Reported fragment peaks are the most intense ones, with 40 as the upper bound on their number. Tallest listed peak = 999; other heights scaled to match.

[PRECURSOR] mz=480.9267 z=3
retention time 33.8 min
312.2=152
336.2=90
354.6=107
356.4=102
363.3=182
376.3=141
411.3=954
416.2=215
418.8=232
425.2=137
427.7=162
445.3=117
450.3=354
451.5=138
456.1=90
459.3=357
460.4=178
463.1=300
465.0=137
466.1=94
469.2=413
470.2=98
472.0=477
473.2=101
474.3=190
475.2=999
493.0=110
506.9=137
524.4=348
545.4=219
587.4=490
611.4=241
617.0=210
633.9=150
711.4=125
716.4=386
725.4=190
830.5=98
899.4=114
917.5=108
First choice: (tmt)-DEIENSIVHR
P(correct): 99%
Could also be: none close
PTMs: a TMT 6/10/11-plex tag on the N-terminus | Monoisotopic mass: 1439.7571 Da | Precursor mass error: +0.8 ppm | Cleavages seen: 8 of 9 | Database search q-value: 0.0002 | Taxon: Homo sapiens | Order not fixed by the main ion series: D1-E2
Peak labels:
| m/z | ion |
|---|---|
| 312.2 | y2 |
| 363.3 | y6^2 |
| 411.3 | y3 |
| 427.7 | y7^2 |
| 450.3 | b6-18^2 |
| 459.3 | b6^2 |
| 474.3 | b2 |
| 475.2 | p-18^3 |
| 506.9 | b7-18^2 |
| 524.4 | y4 |
| 587.4 | b3 |
| 611.4 | y5 |
| 633.9 | b9^2 |
| 716.4 | b4 |
| 725.4 | y6 |
| 830.5 | b5 |
| 899.4 | b6-18 |
| 917.5 | b6 |

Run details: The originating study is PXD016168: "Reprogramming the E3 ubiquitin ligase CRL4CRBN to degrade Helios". The analysed material came from Homo sapiens. Sample conditions: run type: fraction series; strain: Jurkat; material: cells; health: T-cell acute lymphoblastic leukemia cell line; time: 4 hours; tmt channels: vehicle (DMSO) x3, ALV1 1 µM, ALV2 1 µM; fraction: 16. The protease used was trypsin. The fragmentation method was CID, and the measurements were made on Orbitrap Fusion Lumos. Expect fragment mass errors of up to 0.5 m/z.